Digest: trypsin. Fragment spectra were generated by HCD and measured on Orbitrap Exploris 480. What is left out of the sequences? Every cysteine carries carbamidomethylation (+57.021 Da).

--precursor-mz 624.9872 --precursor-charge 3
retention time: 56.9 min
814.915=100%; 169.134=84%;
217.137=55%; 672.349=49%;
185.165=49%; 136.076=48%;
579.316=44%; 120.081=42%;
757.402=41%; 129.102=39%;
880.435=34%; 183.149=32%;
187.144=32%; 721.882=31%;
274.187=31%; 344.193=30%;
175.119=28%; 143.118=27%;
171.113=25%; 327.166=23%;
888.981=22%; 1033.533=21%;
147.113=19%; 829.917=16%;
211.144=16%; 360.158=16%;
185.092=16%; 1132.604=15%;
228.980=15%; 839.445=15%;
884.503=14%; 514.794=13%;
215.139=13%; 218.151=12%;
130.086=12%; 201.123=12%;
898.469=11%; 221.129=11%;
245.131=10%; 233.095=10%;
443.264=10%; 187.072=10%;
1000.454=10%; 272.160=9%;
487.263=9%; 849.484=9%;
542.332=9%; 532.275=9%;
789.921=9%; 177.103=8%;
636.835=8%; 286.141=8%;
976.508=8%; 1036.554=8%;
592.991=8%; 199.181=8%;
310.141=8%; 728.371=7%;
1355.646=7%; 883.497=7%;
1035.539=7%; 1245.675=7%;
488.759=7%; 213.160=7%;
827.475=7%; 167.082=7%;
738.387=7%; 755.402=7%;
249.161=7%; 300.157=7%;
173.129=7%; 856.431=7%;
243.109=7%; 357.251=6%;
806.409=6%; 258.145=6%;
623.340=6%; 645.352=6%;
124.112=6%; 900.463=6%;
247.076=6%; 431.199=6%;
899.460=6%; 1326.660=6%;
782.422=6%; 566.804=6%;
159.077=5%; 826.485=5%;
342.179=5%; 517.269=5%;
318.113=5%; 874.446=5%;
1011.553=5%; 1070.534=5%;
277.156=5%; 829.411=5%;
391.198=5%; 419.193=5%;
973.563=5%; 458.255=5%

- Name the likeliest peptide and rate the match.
  LMDAVADELGLGREEVR (confidence 0.99)

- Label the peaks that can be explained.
  175.119 [y1] | 217.137 [a2] | 245.131 [b2] | 274.187 [y2] | 286.141 [int(DAV)] | 300.157 [int(ELG)] | 318.113 [int(MDA)] | 360.158 [b3] | 431.199 [b4] | 458.255 [y8^2] | 514.794 [y9^2] | 532.275 [y4] | 579.316 [y10^2] | 636.835 [y11^2] | 672.349 [y12^2] | 721.882 [y13^2] | 728.371 [y6-NH3] | 757.402 [y14^2] | 806.409 [y15-NH3^2] | 814.915 [y15^2] | 880.435 [y16^2] | 898.469 [y8-NH3] | 1011.553 [y9-NH3] | 1326.660 [y12-NH3]
Probable second peptide in the scan: TIGLEPIPTGYLIVGHGGTAAHIGR (4+, m/z 625.85): 215.139 [b2] | 272.160 [b3] | 782.422 [y8] | 839.445 [y9] | 976.508 [y10] | 1033.533 [y11] | 1132.604 [y12] | 1245.675 [y13]